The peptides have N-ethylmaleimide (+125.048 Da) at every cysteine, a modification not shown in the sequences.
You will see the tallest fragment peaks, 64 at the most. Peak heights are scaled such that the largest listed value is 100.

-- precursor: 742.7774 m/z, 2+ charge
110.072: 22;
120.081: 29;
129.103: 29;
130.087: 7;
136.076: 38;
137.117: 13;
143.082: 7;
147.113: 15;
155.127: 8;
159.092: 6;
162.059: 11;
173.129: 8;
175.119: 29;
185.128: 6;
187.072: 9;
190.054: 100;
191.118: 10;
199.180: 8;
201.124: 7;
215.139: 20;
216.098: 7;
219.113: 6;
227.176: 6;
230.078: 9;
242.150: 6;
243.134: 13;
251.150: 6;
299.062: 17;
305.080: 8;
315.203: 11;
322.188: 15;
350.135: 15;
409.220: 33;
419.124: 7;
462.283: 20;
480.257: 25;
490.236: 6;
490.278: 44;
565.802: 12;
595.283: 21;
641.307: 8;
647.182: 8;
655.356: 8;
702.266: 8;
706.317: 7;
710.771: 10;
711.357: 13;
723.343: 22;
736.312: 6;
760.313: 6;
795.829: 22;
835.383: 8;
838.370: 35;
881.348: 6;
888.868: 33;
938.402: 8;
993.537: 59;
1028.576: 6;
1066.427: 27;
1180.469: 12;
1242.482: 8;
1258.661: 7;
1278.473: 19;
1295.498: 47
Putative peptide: (ac)-M(ox)DNCDQDASFR (0.99)
Mods: acetylation on the N-terminus and oxidation on M1
Molecular formula: C58H85N17O25S2
Theoretical neutral mass: 1483.5344 Da
Precursor error: +3.9 ppm
Protein: Protein ultraspiracle (usp, P20153)
Taxon: Drosophila melanogaster
Peaks accounted for: 175.12 y1, 322.19 y2, 409.22 y3, 480.26 y4, 595.28 y5, 723.34 y6, 838.37 y7, 1066.43 y8, 1180.47 y9, 1295.50 y10, 190.05 b1, 305.08 b2, 419.12 b3, 647.18 b4, 706.32 y6-NH3, 1278.47 y10-NH3, 162.06 a1, 187.07 int. DA, 230.08 int. DN, 120.08 imm F

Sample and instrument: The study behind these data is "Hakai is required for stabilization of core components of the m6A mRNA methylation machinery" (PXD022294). Source species: Drosophila melanogaster. Sample conditions: strain: S2R+; material: cells; silac mix: Hakai knockdown (heavy) vs lacZ control knockdown (light), forward. Enzymatic digestion was performed using trypsin. For these measurements the instrument was Q Exactive Plus and fragmentation was done by HCD.